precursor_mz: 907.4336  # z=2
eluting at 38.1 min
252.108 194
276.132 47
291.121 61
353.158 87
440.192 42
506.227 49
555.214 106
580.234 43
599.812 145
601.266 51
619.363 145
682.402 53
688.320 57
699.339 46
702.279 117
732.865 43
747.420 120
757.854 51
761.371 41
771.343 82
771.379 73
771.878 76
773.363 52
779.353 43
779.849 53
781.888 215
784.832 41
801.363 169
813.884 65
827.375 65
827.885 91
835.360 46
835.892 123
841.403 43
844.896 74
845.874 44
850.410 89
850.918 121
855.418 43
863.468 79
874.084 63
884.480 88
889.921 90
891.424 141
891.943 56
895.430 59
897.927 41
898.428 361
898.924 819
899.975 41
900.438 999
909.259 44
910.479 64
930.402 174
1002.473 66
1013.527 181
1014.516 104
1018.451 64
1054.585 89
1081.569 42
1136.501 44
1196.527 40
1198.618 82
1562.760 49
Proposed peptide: NHTSDFVEHQALLM[+15.9949]R
Certainty: near certain
Mods: oxidation on M14 | Elemental formula: C77H120N24O25S | Calculated mass: 1812.8577 Da | Intensity explained: 45% | Bond coverage: 10 of 14 | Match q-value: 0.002 | Protein match: S1 motif domain-containing protein (XAT740_LOCUS39642, A0A815TBA1) | Residues: 682-696 | Measured neutral mass: 1812.853 Da
Ions assigned: 898.924 [precursor-NH3++]; 898.428 [precursor-H2O++]; 781.888 [y(13)++]; 252.108 [b(2)]; 1013.527 [y(8)]; 930.402 [b(8)]; 801.363 [b(7)]; 619.363 [y(5)]; 850.918 [y(14)++ isotope]; 747.420 [y(6)]; 702.279 [b(6)]; 555.214 [b(5)]; 850.410 [y(14)++]; 884.480 [y(7)]; 353.158 [b(3)]; 773.363 [y(13)-NH3++]; 1562.760 [y(13)]; 841.403 [y(14)-H2O++]; 440.192 [b(4)]

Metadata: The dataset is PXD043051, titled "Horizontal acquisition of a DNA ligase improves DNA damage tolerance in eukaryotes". The biological material was derived from Adineta vaga. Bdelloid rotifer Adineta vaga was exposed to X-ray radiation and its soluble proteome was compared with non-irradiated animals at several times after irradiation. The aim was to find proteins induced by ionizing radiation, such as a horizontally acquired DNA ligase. Enzyme used for proteolysis: trypsin. What were the spectra measured on? timsTOF Pro.